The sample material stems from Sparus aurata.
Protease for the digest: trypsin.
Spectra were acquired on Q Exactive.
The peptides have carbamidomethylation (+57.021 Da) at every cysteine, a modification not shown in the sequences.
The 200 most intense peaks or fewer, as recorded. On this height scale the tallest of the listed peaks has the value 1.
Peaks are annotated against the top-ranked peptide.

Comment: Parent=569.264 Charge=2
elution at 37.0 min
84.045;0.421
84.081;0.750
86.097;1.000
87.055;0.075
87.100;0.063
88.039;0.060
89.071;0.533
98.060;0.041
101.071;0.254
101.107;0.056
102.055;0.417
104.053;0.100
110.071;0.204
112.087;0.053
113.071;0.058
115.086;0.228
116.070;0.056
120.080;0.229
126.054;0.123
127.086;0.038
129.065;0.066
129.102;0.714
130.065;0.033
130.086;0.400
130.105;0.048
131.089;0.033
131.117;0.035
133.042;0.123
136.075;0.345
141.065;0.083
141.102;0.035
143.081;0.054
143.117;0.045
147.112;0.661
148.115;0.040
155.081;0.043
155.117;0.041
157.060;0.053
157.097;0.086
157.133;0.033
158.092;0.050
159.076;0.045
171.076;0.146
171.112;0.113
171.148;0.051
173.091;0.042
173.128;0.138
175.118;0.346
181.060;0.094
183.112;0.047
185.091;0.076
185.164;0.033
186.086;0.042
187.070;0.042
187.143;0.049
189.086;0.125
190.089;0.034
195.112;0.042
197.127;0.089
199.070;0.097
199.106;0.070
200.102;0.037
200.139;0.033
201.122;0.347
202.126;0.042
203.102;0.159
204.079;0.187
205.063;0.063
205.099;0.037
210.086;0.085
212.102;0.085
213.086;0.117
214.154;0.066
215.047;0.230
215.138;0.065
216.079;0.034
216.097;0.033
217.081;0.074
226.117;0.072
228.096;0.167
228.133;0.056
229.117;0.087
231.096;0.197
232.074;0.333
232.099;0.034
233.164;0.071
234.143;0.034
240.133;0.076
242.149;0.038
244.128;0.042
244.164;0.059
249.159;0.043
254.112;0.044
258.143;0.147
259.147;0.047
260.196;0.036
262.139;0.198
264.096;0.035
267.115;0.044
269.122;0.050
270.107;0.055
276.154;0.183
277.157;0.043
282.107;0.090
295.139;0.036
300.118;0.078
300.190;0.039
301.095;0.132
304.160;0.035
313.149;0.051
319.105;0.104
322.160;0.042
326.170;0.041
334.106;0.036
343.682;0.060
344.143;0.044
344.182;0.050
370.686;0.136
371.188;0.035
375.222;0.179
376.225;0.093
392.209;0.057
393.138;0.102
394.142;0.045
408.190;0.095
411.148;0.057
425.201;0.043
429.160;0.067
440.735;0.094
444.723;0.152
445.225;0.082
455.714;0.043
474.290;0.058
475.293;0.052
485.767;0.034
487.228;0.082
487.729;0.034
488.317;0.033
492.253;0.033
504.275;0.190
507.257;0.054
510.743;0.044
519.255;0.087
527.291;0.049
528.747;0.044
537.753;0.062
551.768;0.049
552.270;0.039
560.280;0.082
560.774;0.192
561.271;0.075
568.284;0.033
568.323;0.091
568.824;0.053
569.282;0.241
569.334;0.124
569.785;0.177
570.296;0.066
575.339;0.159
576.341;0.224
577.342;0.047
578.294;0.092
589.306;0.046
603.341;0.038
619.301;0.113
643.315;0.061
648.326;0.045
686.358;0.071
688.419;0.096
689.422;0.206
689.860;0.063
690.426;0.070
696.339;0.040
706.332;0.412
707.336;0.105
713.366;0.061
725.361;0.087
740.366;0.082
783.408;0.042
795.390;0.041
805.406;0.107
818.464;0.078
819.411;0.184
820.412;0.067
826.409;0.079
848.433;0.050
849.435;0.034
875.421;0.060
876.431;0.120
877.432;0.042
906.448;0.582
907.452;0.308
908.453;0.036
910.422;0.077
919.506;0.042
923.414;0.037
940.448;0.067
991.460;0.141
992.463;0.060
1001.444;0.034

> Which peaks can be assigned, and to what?
84.045 [immonium E-H2O], 86.097 [immonium L/I], 87.100 [immonium L/I isotope], 88.039 [immonium D], 102.055 [immonium E], 112.087 [immonium R-NH3], 133.042 [immonium C(cam)], 158.092 [y1-NH3], 175.118 [y1], 204.079 [a2], 232.074 [b2], 301.095 [b3-H2O], 304.160 [y2], 319.105 [b3], 444.723 [y8-H2O^2+], 445.225 [y8-H2O^2+ isotope], 504.275 [y4], 619.301 [y5], 706.332 [y6], 707.336 [y6 isotope], 819.411 [y7], 820.412 [y7 isotope], 906.448 [y8], 907.452 [y8 isotope], 908.453 [y8 2nd isotope]

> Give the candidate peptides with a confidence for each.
{"ACSLSDSIER": "very high"}
Probable co-eluting peptide: QIREWYDK, 2+, precursor 569.29. Ions: 147.112 [y1], 242.149 [b2], 262.139 [y2], 425.201 [y3], 527.291 [b4], 713.366 [b5], 876.431 [b6], 991.460 [b7]